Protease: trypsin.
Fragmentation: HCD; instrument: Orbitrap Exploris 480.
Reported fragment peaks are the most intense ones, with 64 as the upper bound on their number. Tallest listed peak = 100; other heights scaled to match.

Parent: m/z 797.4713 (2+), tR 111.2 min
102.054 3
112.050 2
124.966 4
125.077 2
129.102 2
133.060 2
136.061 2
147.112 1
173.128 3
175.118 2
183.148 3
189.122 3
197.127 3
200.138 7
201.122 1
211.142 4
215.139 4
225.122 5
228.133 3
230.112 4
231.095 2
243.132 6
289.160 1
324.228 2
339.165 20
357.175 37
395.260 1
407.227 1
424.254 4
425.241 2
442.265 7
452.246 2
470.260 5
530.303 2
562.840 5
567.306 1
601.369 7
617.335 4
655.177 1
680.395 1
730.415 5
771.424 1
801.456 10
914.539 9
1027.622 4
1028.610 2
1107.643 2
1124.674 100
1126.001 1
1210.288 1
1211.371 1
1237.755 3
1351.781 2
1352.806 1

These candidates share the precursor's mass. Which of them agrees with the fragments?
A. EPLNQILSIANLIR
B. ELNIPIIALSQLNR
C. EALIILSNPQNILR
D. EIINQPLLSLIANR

Which one? B, ELNIPIIALSQLNR. Matched b and y ions: 1 for A, 16 for B, 1 for C and 7 for D.

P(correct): 0.99
Peaks accounted for:
102.054  a1
173.128  internal LS-CO
175.118  y1
183.148  internal IP-CO
200.138  internal LN-CO
201.122  internal LS
211.142  internal IP
215.139  a2
225.122  b2-H2O
228.133  internal LN
243.132  b2
289.160  y2
324.228  internal IPI
339.165  b3-H2O
357.175  b3
442.265  a4
452.246  b4-H2O
470.260  b4
530.303  y4
562.840  y10(2+)
567.306  b5
617.335  y5
680.395  b6
730.415  y6
801.456  y7
914.539  y8
1027.622  y9
1107.643  y10-NH3
1124.674  y10
1237.755  y11